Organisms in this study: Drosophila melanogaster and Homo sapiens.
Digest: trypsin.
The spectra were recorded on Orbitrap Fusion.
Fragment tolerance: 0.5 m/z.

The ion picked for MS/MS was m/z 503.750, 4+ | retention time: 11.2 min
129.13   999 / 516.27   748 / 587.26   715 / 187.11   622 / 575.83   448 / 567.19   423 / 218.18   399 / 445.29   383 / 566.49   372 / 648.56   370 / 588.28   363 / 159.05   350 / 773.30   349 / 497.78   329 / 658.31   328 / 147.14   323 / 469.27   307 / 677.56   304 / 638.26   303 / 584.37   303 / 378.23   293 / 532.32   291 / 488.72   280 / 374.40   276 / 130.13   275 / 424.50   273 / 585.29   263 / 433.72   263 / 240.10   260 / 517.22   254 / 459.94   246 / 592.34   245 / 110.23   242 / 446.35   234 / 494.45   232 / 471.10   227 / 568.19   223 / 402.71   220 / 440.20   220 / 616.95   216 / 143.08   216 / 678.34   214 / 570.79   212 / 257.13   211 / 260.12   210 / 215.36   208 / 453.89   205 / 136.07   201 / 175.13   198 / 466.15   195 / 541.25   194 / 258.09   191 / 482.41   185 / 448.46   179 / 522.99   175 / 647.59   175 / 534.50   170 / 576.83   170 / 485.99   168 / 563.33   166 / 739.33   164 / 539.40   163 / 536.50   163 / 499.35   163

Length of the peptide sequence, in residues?
22 amino acid residues.

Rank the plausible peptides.
HGKNEAAASAGSSADAAAANIK, 99%

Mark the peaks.
147.14 [y1]; 260.12 [y2]; 374.40 [y3]; 445.29 [y4]; 516.27 [y5]; 587.26 [y6]; 658.31 [y7]; 773.30 [y8]; 433.72 [b9++]; 469.27 [b10++]; 497.78 [b11++]; 541.25 [b12++]; 129.13 [y1-H2O]; 517.22 [y5 M+1]; 588.28 [y6 M+1]

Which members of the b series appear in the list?
b9, b10, b11 and b12.

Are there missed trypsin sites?
Cleavage did not occur after K3; the total is 1.

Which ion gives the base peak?
It is y1-H2O at m/z 129.13: the last residue (K), charge 1+ after loss of water.